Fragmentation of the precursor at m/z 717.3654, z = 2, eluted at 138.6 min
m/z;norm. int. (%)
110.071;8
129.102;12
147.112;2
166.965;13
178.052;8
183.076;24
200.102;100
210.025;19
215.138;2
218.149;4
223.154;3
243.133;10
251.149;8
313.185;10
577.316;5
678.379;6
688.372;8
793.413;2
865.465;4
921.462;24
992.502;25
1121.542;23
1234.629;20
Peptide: AQIEAGADFAEIAK 0.99
PTMs: none; From protein: Peptidyl-prolyl cis-trans isomerase C (Rotamase C) (ppiC-II, Q88IC0); Position in protein: 22-35; Order not shown by the fragments: A1-Q2, G6-A7, F9-I12
Fragment annotation: 147.11 is y1 +K; 218.15 is y2 +A; 678.38 is y6; 793.41 is y7 +D; 921.46 is y9 +GA; 992.50 is y10 +A; 1121.54 is y11 +E; 1234.63 is y12 +I; 200.10 is b2 +AQ; 313.19 is b3 +I; 129.10 is y1-18; 183.08 is b2-17; 215.14 is internal IE-28; 243.13 is internal IE

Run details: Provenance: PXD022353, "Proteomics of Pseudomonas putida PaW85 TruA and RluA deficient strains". Taxonomy: Pseudomonas putida KT2440. Digestion enzyme: trypsin. These spectra were measured on LTQ Orbitrap XL.